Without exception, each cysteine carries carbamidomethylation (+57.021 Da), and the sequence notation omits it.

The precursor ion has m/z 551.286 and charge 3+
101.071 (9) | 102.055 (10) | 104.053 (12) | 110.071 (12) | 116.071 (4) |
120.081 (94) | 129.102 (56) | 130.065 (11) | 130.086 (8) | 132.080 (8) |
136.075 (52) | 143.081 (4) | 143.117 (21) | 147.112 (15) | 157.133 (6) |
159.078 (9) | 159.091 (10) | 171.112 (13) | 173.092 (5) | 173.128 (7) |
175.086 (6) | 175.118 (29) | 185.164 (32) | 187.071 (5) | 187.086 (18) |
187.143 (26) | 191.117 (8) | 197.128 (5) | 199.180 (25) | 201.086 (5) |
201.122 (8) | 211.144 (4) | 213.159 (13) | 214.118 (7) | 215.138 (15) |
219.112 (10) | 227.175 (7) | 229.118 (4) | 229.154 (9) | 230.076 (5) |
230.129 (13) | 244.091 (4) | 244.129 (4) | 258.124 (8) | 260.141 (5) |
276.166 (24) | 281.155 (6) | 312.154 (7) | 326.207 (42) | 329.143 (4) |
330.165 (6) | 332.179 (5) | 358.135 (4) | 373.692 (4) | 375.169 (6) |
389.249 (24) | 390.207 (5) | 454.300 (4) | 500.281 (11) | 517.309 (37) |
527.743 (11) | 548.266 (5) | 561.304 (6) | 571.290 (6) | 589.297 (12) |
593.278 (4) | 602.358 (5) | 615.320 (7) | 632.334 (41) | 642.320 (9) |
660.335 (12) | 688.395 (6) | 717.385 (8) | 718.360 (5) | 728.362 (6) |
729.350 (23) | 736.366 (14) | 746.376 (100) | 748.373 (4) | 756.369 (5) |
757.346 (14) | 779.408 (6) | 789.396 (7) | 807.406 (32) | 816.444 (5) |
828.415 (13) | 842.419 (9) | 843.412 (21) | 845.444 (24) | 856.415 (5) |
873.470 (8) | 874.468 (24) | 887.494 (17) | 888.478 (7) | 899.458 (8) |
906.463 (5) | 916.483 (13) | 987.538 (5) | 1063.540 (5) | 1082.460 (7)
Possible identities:
- MKDTIFAVNDQLTR, 98%
Matched intensity: 53% | Backbone bonds with an ion: 11 of 13 | Protein: Hexosyltransferase (AXG93_2584s1220, A0A176VGG5) | Protein positions: 179-192 | Neutral mass: 1650.836 Da | Residues whose order the peaks leave open: M1-K2, T4-I5
Interpreted peaks: immonium Q = 101.071, immonium M = 104.053, immonium F = 120.081, int AV-CO = 143.117, int AV = 171.112, y1 = 175.118, int TI-CO = 187.143, int FA-CO = 191.117, int TI-H2O = 197.128, int VN = 214.118, int TI = 215.138, int FA = 219.112, int ND = 230.076, int DQ = 244.091, int KD = 244.129, b2 = 260.141, y2 = 276.166, int DTI-H2O = 312.154, int VND = 329.143, int DTI = 330.165, int NDQ = 358.135, y6++ = 373.692, b3 = 375.169, y3 = 389.249, y4-NH3 = 500.281, y4 = 517.309, a5 = 561.304, b5-H2O = 571.290, b5 = 589.297, y5 = 632.334, b6-H2O = 718.360, y6-H2O = 728.362, y6-NH3 = 729.350, b6 = 736.366, y6 = 746.376, a7 = 779.408, b7-H2O = 789.396, b7 = 807.406, y7-NH3 = 828.415, y7 = 845.444, y8-NH3 = 899.458, b8 = 906.463, y8 = 916.483, y9 = 1063.540

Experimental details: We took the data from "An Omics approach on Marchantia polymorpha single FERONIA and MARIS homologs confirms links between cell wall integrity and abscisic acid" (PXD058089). Source organism: Marchantia polymorpha. enzyme=trypsin. These are HCD spectra acquired on Q Exactive Plus.